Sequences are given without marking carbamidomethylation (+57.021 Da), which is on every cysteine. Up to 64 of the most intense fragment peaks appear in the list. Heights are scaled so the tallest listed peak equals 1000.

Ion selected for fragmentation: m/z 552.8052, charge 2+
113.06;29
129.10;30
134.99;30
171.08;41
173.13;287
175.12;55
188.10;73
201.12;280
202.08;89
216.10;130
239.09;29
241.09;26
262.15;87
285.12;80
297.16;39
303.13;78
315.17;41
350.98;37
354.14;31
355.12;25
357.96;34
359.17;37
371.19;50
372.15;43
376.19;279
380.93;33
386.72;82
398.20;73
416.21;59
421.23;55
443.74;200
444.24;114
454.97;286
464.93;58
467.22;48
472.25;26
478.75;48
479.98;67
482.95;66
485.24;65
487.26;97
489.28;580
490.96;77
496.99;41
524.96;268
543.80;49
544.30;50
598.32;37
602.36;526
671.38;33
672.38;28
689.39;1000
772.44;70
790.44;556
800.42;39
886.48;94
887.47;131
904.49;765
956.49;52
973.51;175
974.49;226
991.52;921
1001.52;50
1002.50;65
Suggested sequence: ISNTSLLNSR
Confidence: secure, 99%
Mods: none
Theoretical neutral mass: 1103.5935 Da
Precursor mass error: +2.1 ppm
Bonds covered: 9 of 9
Protein: Mitochondrial fission regulator 2 (MTFR2, Q6P444)
Observed mass: 1103.596 Da
Peak identities: a2 at 173.13, y1 at 175.12, NT-CO internal at 188.10, b2 at 201.12, SN internal at 202.08, NT internal at 216.10, y2 at 262.15, SNT-H2O internal at 285.12, b3-H2O at 297.16, SNT internal at 303.13, b3 at 315.17, y3-NH3 at 359.17, y3 at 376.19, y7-H2O²⁺ at 386.72, b4-H2O at 398.20, b4 at 416.21, y8-H2O²⁺ at 443.74, y8-NH3²⁺ at 444.24, y4-NH3 at 472.25, b5-H2O at 485.24, y9-H2O²⁺ at 487.26, y4 at 489.28, p-H2O²⁺ at 543.80, p-NH3²⁺ at 544.30, b6-H2O at 598.32, y5 at 602.36, y6-H2O at 671.38, y6 at 689.39, y7-H2O at 772.44, y7 at 790.44, y8-H2O at 886.48, y8-NH3 at 887.47, y8 at 904.49, y9-H2O at 973.51, y9-NH3 at 974.49, y9 at 991.52

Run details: The biological source of the sample is Homo sapiens. Precursors were fragmented using HCD.